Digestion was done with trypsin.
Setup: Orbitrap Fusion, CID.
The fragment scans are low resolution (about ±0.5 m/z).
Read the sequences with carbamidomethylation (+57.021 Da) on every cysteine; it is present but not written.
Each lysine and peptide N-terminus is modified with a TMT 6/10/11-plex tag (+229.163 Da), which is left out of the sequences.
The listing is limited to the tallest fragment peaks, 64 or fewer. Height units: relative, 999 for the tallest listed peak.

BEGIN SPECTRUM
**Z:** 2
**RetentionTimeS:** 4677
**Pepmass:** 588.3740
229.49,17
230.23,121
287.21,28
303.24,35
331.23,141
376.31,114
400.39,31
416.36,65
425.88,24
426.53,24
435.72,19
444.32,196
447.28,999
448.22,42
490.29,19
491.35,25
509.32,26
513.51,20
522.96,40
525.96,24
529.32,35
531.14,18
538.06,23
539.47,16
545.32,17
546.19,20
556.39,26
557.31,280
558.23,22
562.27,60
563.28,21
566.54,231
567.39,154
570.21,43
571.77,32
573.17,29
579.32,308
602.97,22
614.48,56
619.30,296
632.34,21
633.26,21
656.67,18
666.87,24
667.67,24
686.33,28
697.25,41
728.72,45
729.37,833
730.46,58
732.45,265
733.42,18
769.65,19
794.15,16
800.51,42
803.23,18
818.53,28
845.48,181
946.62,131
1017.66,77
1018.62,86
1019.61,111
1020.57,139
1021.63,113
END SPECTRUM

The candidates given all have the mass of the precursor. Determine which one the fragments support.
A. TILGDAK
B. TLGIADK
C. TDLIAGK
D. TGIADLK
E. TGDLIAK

A

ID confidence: 99%
Fragment annotation: [(447.28, "y2"), (729.37, "b5"), (579.32, "parent-H2O²⁺"), (619.30, "y4"), (557.31, "b3"), (732.45, "y5"), (444.32, "b2"), (845.48, "y6"), (331.23, "b1"), (376.31, "y1"), (416.36, "a2"), (562.27, "y3"), (730.46, "b5 M+1"), (614.48, "b4"), (448.22, "y2 M+1"), (800.51, "b6"), (303.24, "a1"), (529.32, "a3"), (558.23, "b3 M+1"), (563.28, "y3 M+1"), (733.42, "y5 M+1")]